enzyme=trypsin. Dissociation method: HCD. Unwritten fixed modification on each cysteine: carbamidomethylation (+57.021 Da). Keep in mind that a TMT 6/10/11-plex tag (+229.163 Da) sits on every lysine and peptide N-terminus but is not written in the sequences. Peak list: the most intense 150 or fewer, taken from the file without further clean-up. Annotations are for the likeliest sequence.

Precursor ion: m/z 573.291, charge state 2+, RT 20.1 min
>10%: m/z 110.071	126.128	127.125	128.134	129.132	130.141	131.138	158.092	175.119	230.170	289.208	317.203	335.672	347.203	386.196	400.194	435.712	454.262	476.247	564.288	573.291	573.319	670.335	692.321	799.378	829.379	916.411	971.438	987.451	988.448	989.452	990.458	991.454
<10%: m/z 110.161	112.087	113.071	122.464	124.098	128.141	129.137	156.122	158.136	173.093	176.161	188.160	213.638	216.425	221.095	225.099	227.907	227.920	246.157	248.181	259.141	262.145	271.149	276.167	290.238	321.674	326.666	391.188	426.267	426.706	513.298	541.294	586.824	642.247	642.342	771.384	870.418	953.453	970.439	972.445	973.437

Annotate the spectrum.
y1 +R 175.119
y2 +T 276.167
y3 +A 347.203
y4 +E 476.247
y6 +SE 692.321
y7 +H 829.379
b1 +S 317.203
b2 +H 454.262
b3 +S 541.294
b4 +E 670.335
b4++ 335.672
b5 +E 799.378
b5++ 400.194
b6 +A 870.418
b6++ 435.712
y1-NH3 158.092
y2-NH3 259.141
b4-H2O++ 326.666
b5-H2O++ 391.188
b6-H2O++ 426.706
b7-H2O 953.453
a1 289.208
a2 426.267
a3 513.298
a4 642.342
a5 771.384
precursor-H2O++ 564.288
precursor++ 573.291
int. AT 173.093
int. HS 225.099
H immonium 110.071
R-NH3 immonium 112.087
whole tag 230.170
tag reporter 126.128
tag reporter 127.125
tag reporter 128.134
tag reporter 128.141
tag reporter 129.132
tag reporter 129.137
tag reporter 130.141
tag reporter 131.138

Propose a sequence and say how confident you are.
SHSEEATR, 0.99

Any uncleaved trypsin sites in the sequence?
None were missed.

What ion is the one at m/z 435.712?
The peak at m/z 435.712 comes from b6++, that is, the first 6 residues (SHSEEA), charge 2+.

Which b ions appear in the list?
b1, b2, b3, b4, b5 and b6.

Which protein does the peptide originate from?
Protein KRBA1 (KRBA1, A5PL33), residues 430 to 437.